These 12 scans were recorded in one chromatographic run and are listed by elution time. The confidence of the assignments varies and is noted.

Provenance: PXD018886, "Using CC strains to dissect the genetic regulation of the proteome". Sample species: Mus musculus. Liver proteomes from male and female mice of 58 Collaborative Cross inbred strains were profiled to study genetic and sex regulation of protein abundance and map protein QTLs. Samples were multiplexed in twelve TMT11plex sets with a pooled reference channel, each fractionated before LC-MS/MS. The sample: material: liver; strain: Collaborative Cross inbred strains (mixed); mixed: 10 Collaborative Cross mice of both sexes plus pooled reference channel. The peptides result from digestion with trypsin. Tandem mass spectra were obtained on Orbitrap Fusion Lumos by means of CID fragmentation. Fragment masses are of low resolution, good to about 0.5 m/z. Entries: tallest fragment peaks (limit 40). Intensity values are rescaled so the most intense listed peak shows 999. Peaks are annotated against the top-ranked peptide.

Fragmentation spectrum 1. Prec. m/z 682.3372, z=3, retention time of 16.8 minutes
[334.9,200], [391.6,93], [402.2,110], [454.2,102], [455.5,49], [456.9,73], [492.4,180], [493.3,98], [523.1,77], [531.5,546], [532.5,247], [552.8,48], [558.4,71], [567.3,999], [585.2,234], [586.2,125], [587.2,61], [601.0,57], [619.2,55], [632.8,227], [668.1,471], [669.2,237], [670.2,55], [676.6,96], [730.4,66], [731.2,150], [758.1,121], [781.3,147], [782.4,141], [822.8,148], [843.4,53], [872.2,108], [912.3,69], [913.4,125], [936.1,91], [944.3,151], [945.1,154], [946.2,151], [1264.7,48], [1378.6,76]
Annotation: [(334.9, "y5++"), (391.6, "y6++"), (402.2, "y3"), (454.2, "b2"), (456.9, "y7++"), (492.4, "y8++"), (531.5, "b7++"), (585.2, "b3"), (668.1, "y5"), (669.2, "y5 isotope"), (730.4, "y12++"), (781.3, "y6"), (912.3, "y7")]
Likeliest peptide: (+229.16)-SHMPYTDAMIHEVQR with an M+1 precursor
Confidence in the match: firm

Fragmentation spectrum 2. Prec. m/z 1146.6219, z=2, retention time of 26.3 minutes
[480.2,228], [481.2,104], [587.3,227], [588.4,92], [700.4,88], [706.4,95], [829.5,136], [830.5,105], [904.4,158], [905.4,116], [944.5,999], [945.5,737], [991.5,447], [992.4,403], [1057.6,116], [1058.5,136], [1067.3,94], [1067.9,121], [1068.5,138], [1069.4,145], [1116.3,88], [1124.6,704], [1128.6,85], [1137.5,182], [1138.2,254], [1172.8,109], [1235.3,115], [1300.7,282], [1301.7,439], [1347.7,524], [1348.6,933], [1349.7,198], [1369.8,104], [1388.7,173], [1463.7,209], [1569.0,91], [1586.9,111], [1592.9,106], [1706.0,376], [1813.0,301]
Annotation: [(480.2, "y4"), (587.3, "b1"), (588.4, "b1 isotope"), (700.4, "b2"), (706.4, "y6"), (829.5, "b3"), (904.4, "y8"), (905.4, "y8 isotope"), (944.5, "b4"), (945.5, "b4 isotope"), (991.5, "y9"), (1057.6, "b5"), (1137.5, "prec-H2O++"), (1172.8, "b6"), (1301.7, "b7"), (1348.6, "y12"), (1349.7, "y12 isotope"), (1388.7, "b8"), (1463.7, "y13"), (1569.0, "b10-H2O"), (1586.9, "b10"), (1592.9, "y14"), (1813.0, "b12")]
Likeliest peptide: (+229.16)-K(+229.16)LEDIN(+0.98)ESPTPEGFTR
Confidence in the match: good

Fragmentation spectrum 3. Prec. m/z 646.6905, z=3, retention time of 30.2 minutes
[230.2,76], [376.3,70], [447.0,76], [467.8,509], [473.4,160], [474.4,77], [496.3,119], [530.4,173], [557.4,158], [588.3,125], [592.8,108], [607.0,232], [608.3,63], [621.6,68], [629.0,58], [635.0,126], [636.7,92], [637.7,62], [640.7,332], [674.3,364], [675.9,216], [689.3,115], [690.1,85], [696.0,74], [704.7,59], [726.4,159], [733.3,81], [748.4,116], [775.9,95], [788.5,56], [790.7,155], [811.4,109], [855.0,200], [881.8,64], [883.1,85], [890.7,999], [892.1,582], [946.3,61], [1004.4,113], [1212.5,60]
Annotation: -
Likeliest peptide: unknown

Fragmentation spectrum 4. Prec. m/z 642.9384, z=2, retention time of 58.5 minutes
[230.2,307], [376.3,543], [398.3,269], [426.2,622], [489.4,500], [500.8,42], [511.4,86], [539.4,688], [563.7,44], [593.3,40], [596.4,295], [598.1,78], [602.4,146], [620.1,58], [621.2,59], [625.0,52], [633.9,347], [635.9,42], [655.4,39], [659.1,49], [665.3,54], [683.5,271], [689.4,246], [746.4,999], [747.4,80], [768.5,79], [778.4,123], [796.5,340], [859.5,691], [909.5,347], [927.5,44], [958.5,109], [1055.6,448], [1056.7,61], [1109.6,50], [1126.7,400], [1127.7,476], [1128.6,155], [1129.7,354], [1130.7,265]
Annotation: [(376.3, "y1"), (398.3, "a2"), (426.2, "b2"), (489.4, "y2"), (511.4, "a3"), (539.4, "b3"), (596.4, "b4"), (602.4, "y3"), (633.9, "prec-H2O++"), (655.4, "a5"), (665.3, "b5-H2O"), (683.5, "b5"), (689.4, "y4"), (746.4, "y5"), (747.4, "y5 isotope"), (768.5, "a6"), (778.4, "b6-H2O"), (796.5, "b6"), (859.5, "y6"), (909.5, "b7"), (958.5, "y7")]
Likeliest peptide: (+229.16)-PVLGSIIK(+229.16)
Confidence in the match: firm

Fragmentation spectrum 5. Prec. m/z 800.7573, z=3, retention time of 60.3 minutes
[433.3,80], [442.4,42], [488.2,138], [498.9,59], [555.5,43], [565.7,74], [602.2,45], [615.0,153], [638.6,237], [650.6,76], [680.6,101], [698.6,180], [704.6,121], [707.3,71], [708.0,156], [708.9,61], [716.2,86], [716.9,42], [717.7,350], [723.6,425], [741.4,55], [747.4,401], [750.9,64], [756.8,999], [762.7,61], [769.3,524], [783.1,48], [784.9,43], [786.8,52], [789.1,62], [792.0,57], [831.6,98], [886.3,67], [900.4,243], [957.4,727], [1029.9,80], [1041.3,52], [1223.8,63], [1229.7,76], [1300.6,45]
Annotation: [(488.2, "y5"), (602.2, "y6"), (638.6, "b15+++"), (680.6, "b10++"), (704.6, "b17+++"), (716.2, "b11++"), (723.6, "b18+++"), (756.8, "b19+++"), (831.6, "b13++"), (900.4, "b14++"), (957.4, "b15++"), (1029.9, "y19++"), (1041.3, "y10")]
Likeliest peptide: (+229.16)-IPEQSVLLLHAC(+57.02)AHNPTGVD
Confidence in the match: tentative

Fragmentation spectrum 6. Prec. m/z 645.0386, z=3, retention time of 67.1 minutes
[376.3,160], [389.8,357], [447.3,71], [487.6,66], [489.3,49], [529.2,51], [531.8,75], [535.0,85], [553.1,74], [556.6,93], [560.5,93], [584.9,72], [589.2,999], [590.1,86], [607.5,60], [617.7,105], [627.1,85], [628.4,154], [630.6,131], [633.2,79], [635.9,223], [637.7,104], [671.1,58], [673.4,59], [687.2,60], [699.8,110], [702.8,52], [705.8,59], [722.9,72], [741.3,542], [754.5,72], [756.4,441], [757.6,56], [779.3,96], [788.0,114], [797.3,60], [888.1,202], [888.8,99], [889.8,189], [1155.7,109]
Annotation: [(376.3, "y1"), (489.3, "y2"), (529.2, "b3"), (560.5, "y3"), (589.2, "b9++"), (628.4, "b4"), (637.7, "b10++"), (687.2, "b11++"), (702.8, "y11++"), (722.9, "b12++"), (756.4, "y5"), (757.6, "y5 isotope"), (788.0, "y13++")]
Likeliest peptide: (+229.16)-EGLVPVSEDPVAIK(+229.16) plus a sodium ion in place of a proton (+21.982 Da), site not determined
Confidence in the match: good

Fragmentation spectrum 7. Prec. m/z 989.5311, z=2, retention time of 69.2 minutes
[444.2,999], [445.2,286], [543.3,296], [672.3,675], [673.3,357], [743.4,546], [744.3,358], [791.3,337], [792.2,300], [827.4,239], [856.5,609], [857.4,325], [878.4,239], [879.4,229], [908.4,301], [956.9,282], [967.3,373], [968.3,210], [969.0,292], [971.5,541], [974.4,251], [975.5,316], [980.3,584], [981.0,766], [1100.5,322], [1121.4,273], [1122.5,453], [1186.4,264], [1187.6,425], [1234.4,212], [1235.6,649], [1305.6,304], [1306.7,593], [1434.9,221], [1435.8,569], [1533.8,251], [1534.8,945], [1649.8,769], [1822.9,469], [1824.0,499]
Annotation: [(444.2, "b2"), (445.2, "b2 isotope"), (543.3, "b3"), (672.3, "b4"), (673.3, "b4 isotope"), (743.4, "b5"), (791.3, "y7"), (856.5, "b6"), (857.4, "b6 isotope"), (878.4, "y8"), (981.0, "prec-H2O++"), (1100.5, "b8"), (1122.5, "y10"), (1187.6, "b9"), (1235.6, "y11"), (1306.7, "y12"), (1435.8, "y13"), (1534.8, "y14"), (1649.8, "y15")]
Likeliest peptide: (+229.16)-VDVEALEN(+0.98)SPAATYIR
Confidence in the match: fair
Next best: (+229.16)-VDVEALENSPAATYIR with an M+1 precursor [speculative]
A deamidated peptide is hard to tell from a heavier isotope of the unmodified one.

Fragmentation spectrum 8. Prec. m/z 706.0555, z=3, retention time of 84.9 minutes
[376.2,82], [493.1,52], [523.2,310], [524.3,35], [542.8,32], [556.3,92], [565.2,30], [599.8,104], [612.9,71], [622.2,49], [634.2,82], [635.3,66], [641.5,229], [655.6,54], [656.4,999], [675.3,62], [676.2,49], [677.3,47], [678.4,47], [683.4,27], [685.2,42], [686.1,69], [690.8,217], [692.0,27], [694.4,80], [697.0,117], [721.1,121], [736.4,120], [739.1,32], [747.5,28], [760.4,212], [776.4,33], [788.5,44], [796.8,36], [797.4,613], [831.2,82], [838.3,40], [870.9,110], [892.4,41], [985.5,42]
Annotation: [(376.2, "y1"), (523.2, "y2"), (524.3, "y2 isotope"), (556.3, "b8++"), (612.9, "b9++"), (641.5, "b10++"), (690.8, "b11++"), (721.1, "b4-H2O"), (736.4, "y4"), (797.4, "b13++"), (838.3, "b5"), (870.9, "b14++"), (892.4, "y6")]
Likeliest peptide: (+229.16)-C(+57.02)SYVVTN(+0.98)GLGVNVFK(+229.16)
Confidence in the match: good

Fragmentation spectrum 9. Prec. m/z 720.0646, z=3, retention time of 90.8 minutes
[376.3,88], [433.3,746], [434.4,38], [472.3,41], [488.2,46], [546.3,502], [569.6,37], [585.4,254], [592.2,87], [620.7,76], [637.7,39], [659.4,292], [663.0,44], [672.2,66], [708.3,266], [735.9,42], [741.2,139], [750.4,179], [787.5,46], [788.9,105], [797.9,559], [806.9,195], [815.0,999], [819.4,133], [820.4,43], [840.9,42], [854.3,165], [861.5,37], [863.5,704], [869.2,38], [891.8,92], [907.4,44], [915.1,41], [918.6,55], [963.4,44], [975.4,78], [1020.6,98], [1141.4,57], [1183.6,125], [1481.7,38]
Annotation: [(376.3, "y1"), (433.3, "y2"), (434.4, "y2 isotope"), (472.3, "b2"), (488.2, "y8++"), (546.3, "y3"), (585.4, "b3"), (592.2, "b9++"), (620.7, "b10++"), (659.4, "y4"), (672.2, "b4"), (741.2, "b13-H2O++"), (750.4, "b13++"), (787.5, "y14++"), (797.9, "b14-H2O++"), (806.9, "b14++"), (819.4, "b5"), (820.4, "b5 isotope"), (854.3, "b15-H2O++"), (861.5, "y6"), (863.5, "b15++"), (891.8, "b16++ or y16-H2O++"), (918.6, "y7"), (963.4, "b7"), (975.4, "y8"), (1020.6, "b8"), (1183.6, "b9"), (1481.7, "b13-H2O")]
Likeliest peptide: (+229.16)-EIISFGSGYGGN(+0.98)SLLGK(+229.16)
Confidence in the match: good

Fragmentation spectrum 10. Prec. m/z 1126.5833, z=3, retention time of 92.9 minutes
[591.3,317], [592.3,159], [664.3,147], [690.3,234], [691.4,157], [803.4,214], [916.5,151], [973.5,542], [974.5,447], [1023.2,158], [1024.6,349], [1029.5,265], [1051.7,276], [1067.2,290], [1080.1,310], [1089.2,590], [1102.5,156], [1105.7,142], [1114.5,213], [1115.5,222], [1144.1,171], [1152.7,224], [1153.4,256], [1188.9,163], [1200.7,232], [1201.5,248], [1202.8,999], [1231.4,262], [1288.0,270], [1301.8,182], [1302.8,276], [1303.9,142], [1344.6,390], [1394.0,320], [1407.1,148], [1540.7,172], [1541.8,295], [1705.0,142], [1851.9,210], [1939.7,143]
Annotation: [(591.3, "y3"), (592.3, "y3 isotope"), (664.3, "b4"), (690.3, "y4"), (803.4, "y5"), (916.5, "y6"), (973.5, "y7"), (1024.6, "b8"), (1029.5, "b16-H2O++"), (1080.1, "b17-H2O++"), (1089.2, "b17++"), (1115.5, "b18-H2O++"), (1144.1, "b19-H2O++"), (1153.4, "b19++"), (1200.7, "y10"), (1202.8, "b20++"), (1231.4, "b21++"), (1288.0, "b22++"), (1301.8, "y11"), (1344.6, "b23++"), (1394.0, "b24++"), (1407.1, "y24++"), (1541.8, "b12"), (1851.9, "b14")]
Likeliest peptide: (+229.16)-TAYVGTSN(+0.98)WSEDYFSHTAGVGLIVSQK(+229.16) with an M+1 precursor
Confidence in the match: tentative
Next best: (+229.16)-TAYVGTSNWSEDYFSHTAGVGLIVSQK(+229.16) with an M+2 precursor [speculative]
A deamidated peptide is hard to tell from a heavier isotope of the unmodified one.

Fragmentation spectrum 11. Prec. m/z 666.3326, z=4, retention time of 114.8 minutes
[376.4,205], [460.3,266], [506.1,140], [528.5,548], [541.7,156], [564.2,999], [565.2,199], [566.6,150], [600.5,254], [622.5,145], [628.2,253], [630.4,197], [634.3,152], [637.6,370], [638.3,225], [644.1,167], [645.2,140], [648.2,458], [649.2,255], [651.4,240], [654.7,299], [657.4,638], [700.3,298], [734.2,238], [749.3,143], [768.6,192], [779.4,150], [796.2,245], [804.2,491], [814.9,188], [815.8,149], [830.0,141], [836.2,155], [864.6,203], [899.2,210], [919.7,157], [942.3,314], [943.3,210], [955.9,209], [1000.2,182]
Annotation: [(564.2, "y5"), (565.2, "y5 isotope"), (734.2, "y7"), (749.3, "b10++"), (768.6, "y14++"), (779.4, "b4"), (804.2, "y15++"), (814.9, "b11++"), (864.6, "b12++"), (942.3, "b5 or y17++"), (1000.2, "b15++")]
Likeliest peptide: (+229.16)-FIEC(+57.02)YIAEQNMVSIAVGC(+57.02)ATR with an M+1 precursor
Confidence in the match: good

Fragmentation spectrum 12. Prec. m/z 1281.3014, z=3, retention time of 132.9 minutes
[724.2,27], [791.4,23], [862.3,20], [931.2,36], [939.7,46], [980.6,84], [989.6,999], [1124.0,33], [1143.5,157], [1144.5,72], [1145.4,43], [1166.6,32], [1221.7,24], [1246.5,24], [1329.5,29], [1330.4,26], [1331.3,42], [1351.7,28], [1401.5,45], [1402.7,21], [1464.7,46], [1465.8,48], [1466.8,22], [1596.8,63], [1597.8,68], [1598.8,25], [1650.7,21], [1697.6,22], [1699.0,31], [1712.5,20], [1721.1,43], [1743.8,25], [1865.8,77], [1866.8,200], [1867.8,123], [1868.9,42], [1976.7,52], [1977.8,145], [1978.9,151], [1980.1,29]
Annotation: [(791.4, "b5"), (1143.5, "y11"), (1144.5, "y11 isotope"), (1221.7, "b21++"), (1329.5, "y12"), (1330.4, "y12 isotope"), (1351.7, "b10"), (1464.7, "b11"), (1465.8, "b11 isotope"), (1596.8, "y15"), (1597.8, "y15 isotope"), (1697.6, "y16"), (1865.8, "y18")]
Likeliest peptide: (+229.16)-LFATEATSDWLNANNVPATPVAWPSQEGQNPSLS
Confidence in the match: good